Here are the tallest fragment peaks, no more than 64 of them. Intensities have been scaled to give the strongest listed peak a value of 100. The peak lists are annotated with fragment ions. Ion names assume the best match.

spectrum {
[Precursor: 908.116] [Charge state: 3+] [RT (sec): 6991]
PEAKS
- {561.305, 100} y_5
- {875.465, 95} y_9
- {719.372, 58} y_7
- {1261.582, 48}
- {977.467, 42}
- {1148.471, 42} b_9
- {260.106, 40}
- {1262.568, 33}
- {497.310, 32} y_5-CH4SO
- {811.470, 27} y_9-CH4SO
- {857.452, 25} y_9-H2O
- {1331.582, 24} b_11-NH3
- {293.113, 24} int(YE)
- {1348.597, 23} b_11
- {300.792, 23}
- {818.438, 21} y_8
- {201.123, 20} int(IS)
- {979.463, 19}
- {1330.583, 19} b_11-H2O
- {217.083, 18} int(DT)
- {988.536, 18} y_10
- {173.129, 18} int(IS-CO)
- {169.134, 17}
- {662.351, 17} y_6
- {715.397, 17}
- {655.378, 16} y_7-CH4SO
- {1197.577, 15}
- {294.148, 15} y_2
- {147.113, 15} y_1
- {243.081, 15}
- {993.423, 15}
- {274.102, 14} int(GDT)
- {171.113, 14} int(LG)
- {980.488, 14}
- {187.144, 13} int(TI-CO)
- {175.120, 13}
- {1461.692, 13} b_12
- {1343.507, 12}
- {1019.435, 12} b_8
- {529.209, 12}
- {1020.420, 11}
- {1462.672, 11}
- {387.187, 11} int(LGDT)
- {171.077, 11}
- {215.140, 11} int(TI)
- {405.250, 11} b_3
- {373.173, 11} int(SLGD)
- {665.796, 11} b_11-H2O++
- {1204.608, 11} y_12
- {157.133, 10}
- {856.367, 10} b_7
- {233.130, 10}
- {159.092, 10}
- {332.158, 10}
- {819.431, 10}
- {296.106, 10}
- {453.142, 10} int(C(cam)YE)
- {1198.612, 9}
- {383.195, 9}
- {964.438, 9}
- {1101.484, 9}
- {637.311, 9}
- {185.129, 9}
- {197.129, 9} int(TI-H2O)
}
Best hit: KLYSM(ox)GC(cam)YEISLGDTIGVGTPGLM(ox)K
Posterior probability: 0.90
Mods: oxidation on M5, carbamidomethylation on C7 and oxidation on M24
Theoretical neutral mass: 2721.3064 Da
Matched intensity: 62%
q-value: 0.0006
Organism: Rattus norvegicus

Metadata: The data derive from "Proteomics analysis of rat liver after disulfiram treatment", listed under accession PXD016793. Source species: Rattus norvegicus. The digest was prepared with trypsin. The measurements used Q Exactive as the mass spectrometer and HCD for fragmentation.